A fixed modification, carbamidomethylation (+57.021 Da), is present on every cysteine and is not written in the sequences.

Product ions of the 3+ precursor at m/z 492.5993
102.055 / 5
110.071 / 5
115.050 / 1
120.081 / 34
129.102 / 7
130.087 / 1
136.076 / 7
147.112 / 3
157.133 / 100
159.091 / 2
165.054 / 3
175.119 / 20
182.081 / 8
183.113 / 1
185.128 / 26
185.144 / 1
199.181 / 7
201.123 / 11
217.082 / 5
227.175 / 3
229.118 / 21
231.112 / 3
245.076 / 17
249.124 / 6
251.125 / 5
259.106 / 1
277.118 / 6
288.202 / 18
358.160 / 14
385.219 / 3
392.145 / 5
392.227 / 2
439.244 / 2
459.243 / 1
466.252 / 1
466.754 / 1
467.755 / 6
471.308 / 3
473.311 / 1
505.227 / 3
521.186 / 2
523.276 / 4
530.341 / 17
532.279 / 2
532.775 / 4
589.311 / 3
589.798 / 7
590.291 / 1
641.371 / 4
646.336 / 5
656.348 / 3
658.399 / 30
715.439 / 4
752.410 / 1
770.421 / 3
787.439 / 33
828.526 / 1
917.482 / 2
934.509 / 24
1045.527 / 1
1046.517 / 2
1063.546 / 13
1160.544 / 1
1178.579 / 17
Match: AIIDEFEQK(gg)LR
Chance of being right: 99%
Modified residues: a diglycine remnant of ubiquitin on K9 | Elemental formula: C65H106N18O21 | Theoretical neutral mass: 1474.7780 Da | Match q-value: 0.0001 | Species: Mus musculus
Ion assignments: 157.133: a2, 120.081: imm(F), 787.439: y5, 658.399: y4, 185.128: b2, 934.509: y6, 229.118: ID internal, 175.119: y1, 288.202: y2, 245.076: DE internal, 530.341: y3, 1178.579: y8, 358.160: IDE internal, 1063.546: y7, 201.123: ID-CO internal, 199.181: II-CO internal, 589.798: y8++, 277.118: EF internal, 467.755: y6++, 249.124: EF-CO internal, 392.145: DEF internal, 102.055: imm(E), 646.336: y9++, 217.082: DE-CO internal, 523.276: y7-H2O++, 641.371: y4-NH3, 505.227: IDEF internal, 385.219: y5-H2O++, 227.175: II internal, 770.421: y5-NH3, 521.186: DEFE internal, 917.482: y6-NH3, 1046.517: y7-NH3, 532.279: y7++, 459.243: y6-NH3++, 259.106: EF-H2O internal

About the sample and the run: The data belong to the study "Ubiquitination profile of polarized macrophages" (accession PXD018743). Organism of origin: Mus musculus. The sample: material: macrophages; treatment: vehicle (PBS); extract: K-ε-GG ubiquitin remnant peptide enrichment. Protease: trypsin. The peptide ions were fragmented by HCD; the mass spectrometer was Q Exactive.